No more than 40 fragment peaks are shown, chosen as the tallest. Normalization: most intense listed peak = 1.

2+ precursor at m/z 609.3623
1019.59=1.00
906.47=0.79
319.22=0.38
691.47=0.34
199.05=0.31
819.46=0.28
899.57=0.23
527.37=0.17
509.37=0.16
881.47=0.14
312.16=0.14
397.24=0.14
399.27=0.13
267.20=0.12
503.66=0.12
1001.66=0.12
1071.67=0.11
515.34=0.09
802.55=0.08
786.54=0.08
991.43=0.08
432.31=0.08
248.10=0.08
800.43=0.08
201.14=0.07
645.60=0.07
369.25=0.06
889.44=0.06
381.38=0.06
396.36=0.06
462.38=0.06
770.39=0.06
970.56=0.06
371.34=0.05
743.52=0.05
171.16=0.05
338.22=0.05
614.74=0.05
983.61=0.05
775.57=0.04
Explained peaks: 248.10 y2 +TK, 319.22 y3 +A, 432.31 y4 +I, 691.47 y7 +TSA, 819.46 y8 +Q, 906.47 y9 +S, 1019.59 y10 +L, 199.05 b2 +VV, 312.16 b3 +L, 399.27 b4 +S, 527.37 b5 +Q, 786.54 b8 +TSA, 899.57 b9 +I, 970.56 b10 +A, 1071.67 b11 +T, 802.55 y8-NH3, 889.44 y9-NH3, 1001.66 y10-H2O, 381.38 b4-H2O, 509.37 b5-H2O, 881.47 b9-H2O, 171.16 a2, 371.34 a4
Leading candidate: VVLSQTSAIATK - very high, 99%
Mods: none; Elemental formula: C53H96N14O18; Backbone bonds with an ion: 8 of 11

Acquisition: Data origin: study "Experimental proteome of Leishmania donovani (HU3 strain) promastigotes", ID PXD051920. Organism: Leishmania donovani. Deep proteome profiling of Leishmania donovani HU3 promastigotes used for proteogenomic re-annotation of the genome, including new protein-coding genes, N-terminal extensions and post-translational modifications. A single cultured sample was digested by different procedures (S-Trap or in-gel, trypsin or chymotrypsin) and analysed by LC-MS/MS; there are no experimental groups. Conditions of this sample: strain: HU3; material: promastigote cells; time: mid-logarithmic growth phase; medium: RPMI with 10% fetal bovine serum and hemin. Digested with trypsin. The measurements were made on LTQ Orbitrap Velos. Fragment m/z values are accurate only to about 0.5.